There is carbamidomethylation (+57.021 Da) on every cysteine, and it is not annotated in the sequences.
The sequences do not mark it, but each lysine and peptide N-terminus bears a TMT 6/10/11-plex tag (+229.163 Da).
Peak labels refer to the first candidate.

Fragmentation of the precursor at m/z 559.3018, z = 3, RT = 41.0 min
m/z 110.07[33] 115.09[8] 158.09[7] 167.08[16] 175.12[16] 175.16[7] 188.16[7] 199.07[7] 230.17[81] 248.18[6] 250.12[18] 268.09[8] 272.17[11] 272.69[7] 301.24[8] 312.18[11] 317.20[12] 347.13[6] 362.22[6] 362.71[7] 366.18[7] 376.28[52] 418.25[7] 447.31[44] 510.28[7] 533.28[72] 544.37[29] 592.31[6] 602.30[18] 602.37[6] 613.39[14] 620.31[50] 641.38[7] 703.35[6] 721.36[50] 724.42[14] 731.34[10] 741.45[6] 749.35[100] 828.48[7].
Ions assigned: 376.28 (y1) | 447.31 (y2) | 544.37 (y3) | 272.69 (y3²⁺) | 613.39 (y4) | 741.45 (y5) | 828.48 (y6) | 317.20 (b1) | 418.25 (b2) | 533.28 (b3) | 620.31 (b4) | 749.35 (b5) | 724.42 (y5-NH3) | 362.22 (y5-H2O²⁺) | 362.71 (y5-NH3²⁺) | 602.30 (b4-H2O) | 731.34 (b5-H2O) | 592.31 (a4) | 721.36 (a5) | 167.08 (internal-S[Dehydrated]P) | 366.18 (internal-QS[Dehydrated]PA) | 230.17 (cleaved tag)
Peptide call: STDSEVSQS[Dehydrated]PAK, probability 0.90
Modifications: dehydration on S9; Bond coverage: 11 of 11; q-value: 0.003; Species: Homo sapiens; Stretches of unproven order: none

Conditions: Derived from Homo sapiens. Conditions of this sample: material: biliary tract cancer cells; strain: KKU-100; time: 30 min; extract: Fe(III)-IMAC phosphopeptide enrichment. Digested with trypsin. Acquisition instrument: Q Exactive.